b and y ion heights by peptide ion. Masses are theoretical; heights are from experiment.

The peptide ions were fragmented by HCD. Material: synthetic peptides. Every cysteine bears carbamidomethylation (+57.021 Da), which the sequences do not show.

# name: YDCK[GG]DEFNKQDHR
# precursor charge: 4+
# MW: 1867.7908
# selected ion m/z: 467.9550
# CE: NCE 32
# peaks
944.470	2 y7;
797.401	6 y6;
715.842	5 y10(2+);
683.358	10 y5;
594.773	27 y9(2+);
569.250	4 y12(3+);
555.263	31 y4;
537.260	16 y8(2+);
530.907	4 y11(3+);
519.881	2 b11(3+);
481.538	1 b10(3+);
472.738	24 y7(2+);
439.128	5 b3;
427.205	17 y3;
399.204	15 y6(2+);
342.183	9 y5(2+);
341.137	1 b4(2+);
315.495	2 y7(3+);
312.178	100 y2;
279.098	13 b2;
278.135	2 y4(2+);
175.119	18 y1;
156.593	3 y2(2+)

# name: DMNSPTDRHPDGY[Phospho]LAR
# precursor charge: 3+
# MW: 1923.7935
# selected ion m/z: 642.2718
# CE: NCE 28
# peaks
1054.437	25 b9;
917.378	4 b8;
875.848	5 b15(2+);
871.371	24 y7;
839.870	67 y14(2+);
782.849	65 y13(2+);
774.318	15 y6;
739.333	100 y12(2+);
690.806	5 y11(2+);
659.291	16 y5;
633.762	10 b11(2+);
582.769	23 y9(2+);
527.722	3 b9(2+);
448.150	9 b4;
436.189	63 y7(2+);
361.118	15 b3;
247.075	19 b2;
175.119	11 y1

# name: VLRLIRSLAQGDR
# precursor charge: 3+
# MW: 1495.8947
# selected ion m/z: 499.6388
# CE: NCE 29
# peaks
746.379	8 y7;
661.899	100 b12(2+);
659.347	4 y6;
595.429	2 b5;
575.875	7 b10(2+);
564.828	19 y10(2+);
546.263	21 y5;
511.845	8 b9(2+);
508.286	6 y9(2+);
476.327	3 b8(2+);
475.226	13 y4;
451.744	3 y8(2+);
419.785	5 b7(2+);
376.269	18 b6(2+);
369.261	5 b3;
347.167	8 y3;
273.635	3 y5(2+);
238.117	1 y4(2+);
213.160	7 b2;
175.119	78 y1

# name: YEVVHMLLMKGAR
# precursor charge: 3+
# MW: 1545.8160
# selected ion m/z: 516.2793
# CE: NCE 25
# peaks
1116.558	1 b9;
1056.580	1 y9;
985.518	3 b8;
919.522	6 y8;
872.433	4 b7;
788.481	5 y7;
759.349	2 b6;
692.384	31 y12(2+);
675.397	6 y6;
627.862	100 y11(2+);
578.328	43 y10(2+);
562.313	9 y5;
528.794	46 y9(2+);
493.262	1 b8(2+);
491.250	1 b4;
460.264	6 y8(2+);
436.720	1 b7(2+);
431.272	7 y4;
394.744	2 y7(2+);
392.182	9 b3;
380.178	1 b6(2+);
338.202	3 y6(2+);
303.178	8 y3;
293.113	40 b2;
281.660	2 y5(2+);
175.119	2 y1

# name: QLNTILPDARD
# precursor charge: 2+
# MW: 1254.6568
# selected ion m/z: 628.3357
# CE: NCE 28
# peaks
1127.605	3 y10;
1014.521	51 y9;
900.479	24 y8;
799.431	29 y7;
686.347	93 y6;
683.409	4 b6;
573.263	100 y5;
570.325	6 b5;
476.210	4 y4;
457.241	9 b4;
361.183	45 y3;
356.193	6 b3;
287.135	2 y5(2+);
242.150	26 b2

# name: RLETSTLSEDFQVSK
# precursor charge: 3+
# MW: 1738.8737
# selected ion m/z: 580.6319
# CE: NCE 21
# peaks
1132.548	5 b10;
1052.526	8 y9;
1017.521	2 b9;
939.442	100 y8;
888.479	11 b8;
852.410	36 y7;
801.446	51 b7;
797.391	2 b14(2+);
753.875	9 b13(2+);
723.367	49 y6;
704.341	5 b12(2+);
688.362	78 b6;
640.312	4 b11(2+);
608.340	18 y5;
587.315	10 b5;
577.290	1 y10(2+);
566.778	6 b10(2+);
526.767	12 y9(2+);
470.225	24 y8(2+);
461.272	7 y4;
444.743	23 b8(2+);
426.709	5 y7(2+);
401.227	11 b7(2+);
399.235	1 b3;
344.685	3 b6(2+);
333.213	9 y3;
234.145	22 y2;
147.113	5 y1

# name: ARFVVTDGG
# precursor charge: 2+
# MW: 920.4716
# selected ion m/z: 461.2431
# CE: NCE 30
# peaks
846.447	3 b8;
789.425	60 b7;
674.398	40 b6;
573.351	100 b5;
474.282	40 b4;
448.204	4 y5;
423.727	6 b8(2+);
395.216	2 b7(2+);
375.214	4 b3;
349.135	12 y4;
337.703	5 b6(2+);
287.179	3 b5(2+);
248.088	15 y3;
228.146	3 b2;
133.061	37 y2

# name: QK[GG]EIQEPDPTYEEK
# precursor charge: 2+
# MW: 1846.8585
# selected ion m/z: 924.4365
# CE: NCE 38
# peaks
1107.484	6 y9;
978.441	37 y8;
881.389	6 y7;
766.362	100 y6;
669.309	9 y5;
568.261	23 y4;
500.246	16 b3;
405.198	10 y3;
371.204	9 b2;
276.155	23 y2;
147.113	14 y1